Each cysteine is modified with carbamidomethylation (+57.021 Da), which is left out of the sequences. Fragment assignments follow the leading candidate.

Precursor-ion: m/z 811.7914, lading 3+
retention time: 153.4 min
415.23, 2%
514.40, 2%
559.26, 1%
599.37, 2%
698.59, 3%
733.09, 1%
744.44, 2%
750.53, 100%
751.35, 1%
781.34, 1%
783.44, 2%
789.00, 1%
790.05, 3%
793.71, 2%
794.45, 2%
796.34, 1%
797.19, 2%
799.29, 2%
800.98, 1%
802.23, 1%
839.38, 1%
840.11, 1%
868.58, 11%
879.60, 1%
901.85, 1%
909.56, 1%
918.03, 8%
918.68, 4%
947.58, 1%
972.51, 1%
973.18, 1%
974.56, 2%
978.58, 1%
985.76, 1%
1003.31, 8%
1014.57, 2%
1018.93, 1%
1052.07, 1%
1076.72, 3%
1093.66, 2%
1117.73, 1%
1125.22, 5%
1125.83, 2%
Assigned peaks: 750.53 y20+++; 868.58 b9+; 1003.31 y18++; 918.03 y16++; 1125.22 y20++; 1076.72 y19++; 794.45 y6+; 599.37 b6+; 783.44 y13++
Candidate: LAPFGIVGLETAFPLLYTHFVK (prob. 90%)
Modifications: none; Error: +0.6 ppm; Backbone bonds with an ion: 6 of 21; From protein: Dihydroorotase (pyrC, P25995); Position in protein: 319-340; Protein's organism: Bacillus subtilis; Precursor neutral mass: 2432.352 Da; Order not fixed by the main ion series: L1-A2, G5-I6, V7-L9, E10-L16, Y17-K22

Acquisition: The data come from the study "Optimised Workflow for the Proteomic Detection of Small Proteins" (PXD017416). Sample source (organism): Bacillus subtilis subsp. subtilis str. 168. Sample conditions: strain: 168 trp+; material: cells; extract: Lys-C digest; method: LTQ Orbitrap Elite, CID. Fragmentation: CID. Fragment m/z values are accurate only to about 0.5.